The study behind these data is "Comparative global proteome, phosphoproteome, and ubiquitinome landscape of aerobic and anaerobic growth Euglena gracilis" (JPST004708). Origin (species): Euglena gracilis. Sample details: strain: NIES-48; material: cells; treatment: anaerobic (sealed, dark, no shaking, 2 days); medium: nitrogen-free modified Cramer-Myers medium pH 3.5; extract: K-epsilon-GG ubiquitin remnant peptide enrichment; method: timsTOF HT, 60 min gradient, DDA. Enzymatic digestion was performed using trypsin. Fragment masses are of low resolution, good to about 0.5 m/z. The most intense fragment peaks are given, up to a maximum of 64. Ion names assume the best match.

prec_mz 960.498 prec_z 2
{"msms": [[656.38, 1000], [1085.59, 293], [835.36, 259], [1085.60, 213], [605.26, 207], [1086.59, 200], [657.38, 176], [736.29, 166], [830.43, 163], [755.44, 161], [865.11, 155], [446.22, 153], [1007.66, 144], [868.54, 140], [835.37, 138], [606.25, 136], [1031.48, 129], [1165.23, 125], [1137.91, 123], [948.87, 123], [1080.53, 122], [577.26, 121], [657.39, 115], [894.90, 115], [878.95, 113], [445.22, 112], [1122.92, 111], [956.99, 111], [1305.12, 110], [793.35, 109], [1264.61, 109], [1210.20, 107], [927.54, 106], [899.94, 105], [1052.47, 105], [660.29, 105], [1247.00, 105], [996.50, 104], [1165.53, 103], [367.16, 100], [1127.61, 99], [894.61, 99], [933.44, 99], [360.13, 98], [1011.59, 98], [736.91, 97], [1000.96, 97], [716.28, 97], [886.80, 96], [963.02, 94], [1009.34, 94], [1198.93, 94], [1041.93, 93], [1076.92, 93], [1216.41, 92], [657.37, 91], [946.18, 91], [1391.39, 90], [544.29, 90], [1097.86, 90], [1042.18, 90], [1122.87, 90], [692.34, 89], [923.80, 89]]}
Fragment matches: 656.38 [y6]; 755.44 [y7 +V]; 868.54 [y8 +I]; 1085.59 [y10 +GC[+57.0215]]; 445.22 [b4]; 605.26 [b5 +C[+57.0215]]; 736.29 [b6 +M]; 835.36 [b7 +V]; 1052.47 [b9 +GC[+57.0215]]; 1165.53 [b10 +I]; 1264.61 [b11 +V]; 577.26 [a5]; 657.37 [y6 M+1]
Candidate peptides:
1) LAM[+15.9949]LC[+57.0215]MVGC[+57.0215]IVPELLGK (more likely than not, 75%)
2) LAMLC[+57.0215]M[+15.9949]VGC[+57.0215]IVPELLGK (less likely, 10%)
Measured neutral mass: 1918.981 Da